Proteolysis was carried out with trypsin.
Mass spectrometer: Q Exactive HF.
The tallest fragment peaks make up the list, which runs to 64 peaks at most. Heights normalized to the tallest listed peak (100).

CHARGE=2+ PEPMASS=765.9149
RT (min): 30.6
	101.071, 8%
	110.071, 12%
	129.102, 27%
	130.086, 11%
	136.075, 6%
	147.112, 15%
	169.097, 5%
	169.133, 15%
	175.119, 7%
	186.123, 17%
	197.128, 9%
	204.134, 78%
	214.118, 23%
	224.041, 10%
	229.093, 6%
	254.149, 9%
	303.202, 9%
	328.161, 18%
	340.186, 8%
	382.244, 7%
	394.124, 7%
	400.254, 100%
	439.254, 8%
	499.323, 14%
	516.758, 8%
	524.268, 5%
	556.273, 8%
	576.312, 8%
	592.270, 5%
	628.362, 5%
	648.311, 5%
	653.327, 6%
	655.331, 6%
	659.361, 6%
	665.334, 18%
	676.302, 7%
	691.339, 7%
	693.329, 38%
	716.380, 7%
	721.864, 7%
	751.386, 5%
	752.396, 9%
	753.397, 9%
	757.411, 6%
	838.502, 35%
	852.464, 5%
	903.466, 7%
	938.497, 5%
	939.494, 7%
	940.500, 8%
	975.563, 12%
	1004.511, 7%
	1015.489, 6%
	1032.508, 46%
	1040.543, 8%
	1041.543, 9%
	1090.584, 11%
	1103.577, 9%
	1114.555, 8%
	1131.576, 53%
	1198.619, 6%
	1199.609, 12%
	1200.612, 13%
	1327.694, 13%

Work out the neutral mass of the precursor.
1529.815 Da. Working: subtract the proton mass 1.00728 from the m/z, then multiply by 2.

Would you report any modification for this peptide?
No modification to report.

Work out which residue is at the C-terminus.
Lysine [K].

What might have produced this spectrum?
1. VNNLDHPIEVPVGK	near certain, 99%

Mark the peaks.
| m/z | ion |
|---|---|
| 110.071 | H immonium |
| 129.102 | y1-H2O |
| 130.086 | y1-NH3 |
| 147.112 | y1 |
| 169.133 | internal VP-CO |
| 186.123 | a2 |
| 197.128 | internal VP |
| 204.134 | y2 |
| 214.118 | b2 |
| 229.093 | internal NN |
| 254.149 | internal PVG |
| 303.202 | y3 |
| 328.161 | b3 |
| 340.186 | internal PIE |
| 382.244 | y4-H2O |
| 400.254 | y4 |
| 439.254 | internal PIEV |
| 499.323 | y5 |
| 516.758 | b9++ |
| 556.273 | b5 |
| 628.362 | y6 |
| 659.361 | y12++ |
| 665.334 | a6 |
| 676.302 | b6-NH3 |
| 693.329 | b6 |
| 716.380 | y13++ |
| 838.502 | y8 |
| 903.466 | b8 |
| 975.563 | y9 |
| 1004.511 | a9 |
| 1015.489 | b9-NH3 |
| 1032.508 | b9 |
| 1090.584 | y10 |
| 1103.577 | a10 |
| 1114.555 | b10-NH3 |
| 1131.576 | b10 |
| 1327.694 | b12 |

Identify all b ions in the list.
b2, b3, b5, b6, b8, b9, b10 and b12.

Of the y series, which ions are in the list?
y1, y2, y3, y4, y5, y6, y8, y9, y10, y12 and y13.

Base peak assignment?
mz=400.254; ion=y4; description=the last 4 residues (PVGK), charge 1+